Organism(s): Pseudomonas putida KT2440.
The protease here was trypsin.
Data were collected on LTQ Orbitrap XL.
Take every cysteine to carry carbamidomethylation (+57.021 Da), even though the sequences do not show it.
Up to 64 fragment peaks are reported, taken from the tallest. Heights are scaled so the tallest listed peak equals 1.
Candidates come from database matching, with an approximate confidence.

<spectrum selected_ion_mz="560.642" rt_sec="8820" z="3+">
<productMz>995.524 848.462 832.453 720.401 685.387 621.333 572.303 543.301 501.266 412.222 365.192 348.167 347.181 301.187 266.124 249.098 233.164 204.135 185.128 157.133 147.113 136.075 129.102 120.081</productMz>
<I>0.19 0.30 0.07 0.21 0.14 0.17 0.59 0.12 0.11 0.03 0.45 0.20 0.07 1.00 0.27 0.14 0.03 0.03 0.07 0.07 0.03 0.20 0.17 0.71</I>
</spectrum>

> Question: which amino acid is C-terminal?
Lysine, symbol K.

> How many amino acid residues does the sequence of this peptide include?
It contains 16 residues.

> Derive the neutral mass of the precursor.
A neutral mass of 1678.904 Da follows from (m/z − 1.00728) × 3.

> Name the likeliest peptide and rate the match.
LAAHLDVQFIAAEPGK
Confidence: confident, 99%

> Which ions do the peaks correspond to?
301.187 (y3), 120.081 (Imm-F), 572.303 (y6), 848.462 (b8), 720.401 (b7), 995.524 (b9), 129.102 (y1-H2O), 621.333 (b6), 685.387 (y7), 501.266 (y5), 185.128 (b2), 832.453 (y8), 157.133 (a2), 147.113 (y1), 412.222 (y4-H2O), 204.135 (y2)

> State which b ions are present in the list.
b2, b6, b7, b8 and b9.

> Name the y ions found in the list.
y1, y2, y3, y5, y6, y7 and y8.

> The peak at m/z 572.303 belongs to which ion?
m/z 572.303 is y6: the last 6 residues (AAEPGK), charge 1+.

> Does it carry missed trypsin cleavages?
None present.